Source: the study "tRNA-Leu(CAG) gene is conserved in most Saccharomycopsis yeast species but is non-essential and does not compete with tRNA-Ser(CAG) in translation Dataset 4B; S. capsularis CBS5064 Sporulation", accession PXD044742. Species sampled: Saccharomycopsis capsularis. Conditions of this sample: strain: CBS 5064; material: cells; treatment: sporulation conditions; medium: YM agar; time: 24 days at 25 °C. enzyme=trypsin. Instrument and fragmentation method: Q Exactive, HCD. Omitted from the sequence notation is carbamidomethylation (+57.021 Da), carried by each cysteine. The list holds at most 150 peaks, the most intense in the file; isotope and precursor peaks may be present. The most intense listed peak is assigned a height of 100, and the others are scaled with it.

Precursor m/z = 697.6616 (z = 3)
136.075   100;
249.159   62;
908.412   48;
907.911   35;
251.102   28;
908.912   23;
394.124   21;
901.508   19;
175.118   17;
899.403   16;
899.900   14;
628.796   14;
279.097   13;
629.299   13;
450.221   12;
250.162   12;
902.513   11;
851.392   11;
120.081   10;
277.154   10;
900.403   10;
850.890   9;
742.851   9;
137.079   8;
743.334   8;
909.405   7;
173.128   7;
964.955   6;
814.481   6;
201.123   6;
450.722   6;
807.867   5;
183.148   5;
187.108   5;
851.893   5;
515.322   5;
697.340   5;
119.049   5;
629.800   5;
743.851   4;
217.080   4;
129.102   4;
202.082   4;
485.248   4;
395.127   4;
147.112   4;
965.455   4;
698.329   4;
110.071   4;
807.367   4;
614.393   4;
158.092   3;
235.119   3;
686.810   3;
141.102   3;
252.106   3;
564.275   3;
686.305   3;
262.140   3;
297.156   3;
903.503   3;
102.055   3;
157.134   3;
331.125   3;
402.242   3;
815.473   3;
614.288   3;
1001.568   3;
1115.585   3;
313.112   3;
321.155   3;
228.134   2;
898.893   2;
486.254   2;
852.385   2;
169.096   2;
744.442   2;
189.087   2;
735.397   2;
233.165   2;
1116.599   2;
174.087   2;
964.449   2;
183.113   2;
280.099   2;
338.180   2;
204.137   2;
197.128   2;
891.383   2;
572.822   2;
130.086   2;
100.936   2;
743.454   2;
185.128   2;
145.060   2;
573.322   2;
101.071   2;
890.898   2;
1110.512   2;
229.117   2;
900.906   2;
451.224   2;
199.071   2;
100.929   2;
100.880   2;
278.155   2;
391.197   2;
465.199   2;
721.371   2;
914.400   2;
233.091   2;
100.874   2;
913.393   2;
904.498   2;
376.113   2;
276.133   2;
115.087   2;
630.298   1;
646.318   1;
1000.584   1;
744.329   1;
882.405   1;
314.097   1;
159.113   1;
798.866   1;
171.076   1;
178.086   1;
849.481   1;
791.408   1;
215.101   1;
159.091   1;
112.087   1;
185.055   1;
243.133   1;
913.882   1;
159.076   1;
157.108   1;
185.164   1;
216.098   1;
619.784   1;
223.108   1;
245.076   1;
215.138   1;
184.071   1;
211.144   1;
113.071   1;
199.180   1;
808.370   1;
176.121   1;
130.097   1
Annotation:
imm(E)	102.055
imm(R-NH3)	112.087
imm(F)	120.081
imm(Y)	136.075
imm(Y) iso1	137.079
y1-H2O	157.108
y1-NH3	158.092
NS-CO internal	174.087
y1	175.118
y1 iso1	176.121
NS-H2O internal	184.071
SE-CO internal	189.087
SE-H2O internal	199.071
LD-CO internal	201.123
NS internal	202.082
EL-CO internal	215.138
SE internal	217.080
IN internal	228.134
LD internal	229.117
EL internal	243.133
DE internal	245.076
a2	249.159
a2 iso1	250.162
b2	277.154
b2 iso1	278.155
NSE-H2O internal	313.112
y2-NH3	321.155
NSE internal	331.125
y2	338.180
b3	391.197
y6^2+	450.221
y6^2+ iso1	450.722
y6^2+ iso2	451.224
y3	485.248
y3 iso1	486.254
y8^2+	564.275
y4	614.288
y9-H2O^2+	619.784
y9^2+	628.796
y9^2+ iso1	629.299
y9^2+ iso2	629.800
y9^2+ iso3	630.298
y10^2+	686.305
y10^2+ iso1	686.810
y11^2+	742.851
y5	743.334
y12-NH3^2+	798.866
y12^2+	807.367
y12^2+ iso1	807.867
y12^2+ iso2	808.370
y13^2+	850.890
y13^2+ iso1	851.392
y13^2+ iso2	851.893
y6-NH3	882.405
y14-H2O^2+	898.893
y14-NH3^2+	899.403
y14-NH3^2+ iso1	899.900
y14-NH3^2+ iso2	900.403
y14-NH3^2+ iso3	900.906
y14^2+	907.911
y14^2+ iso1	908.412
y14^2+ iso2	908.912
y14^2+ iso3	909.405
y15^2+	964.449
y8-NH3	1110.512
Call: YINSELDELDREEFYR
How sure: confident
Modifications: none
Backbone bonds with an ion: 14 of 15
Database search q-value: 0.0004
Protein: V-type proton ATPase subunit D (DASC09_036970, A0AAV5QNI3)
Position in protein: 191-206
Neutral mass: 2089.963 Da
Order not fixed by the main ion series: L9-D10